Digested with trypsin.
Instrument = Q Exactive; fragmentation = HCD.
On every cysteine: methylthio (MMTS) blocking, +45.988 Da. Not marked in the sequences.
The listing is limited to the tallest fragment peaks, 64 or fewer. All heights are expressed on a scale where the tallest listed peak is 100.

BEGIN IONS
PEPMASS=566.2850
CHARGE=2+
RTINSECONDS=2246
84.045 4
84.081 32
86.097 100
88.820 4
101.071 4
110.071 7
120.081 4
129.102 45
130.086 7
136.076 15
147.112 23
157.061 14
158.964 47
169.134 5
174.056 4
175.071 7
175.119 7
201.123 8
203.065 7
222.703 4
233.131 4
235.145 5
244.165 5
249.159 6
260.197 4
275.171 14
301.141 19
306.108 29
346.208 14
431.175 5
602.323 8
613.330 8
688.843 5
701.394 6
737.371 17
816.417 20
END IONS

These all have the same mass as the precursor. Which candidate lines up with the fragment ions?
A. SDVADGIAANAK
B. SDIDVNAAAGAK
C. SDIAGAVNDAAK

B

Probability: 99%
Peak labels:
ion	m/z
immonium K-NH3	84.081
immonium L/I	86.097
y1-H2O	129.102
y1-NH3	130.086
y1	147.112
a2	175.071
y2-NH3	201.123
b2	203.065
y3	275.171
y4	346.208
b4	431.175
y7	602.323
y8	701.394
y9	816.417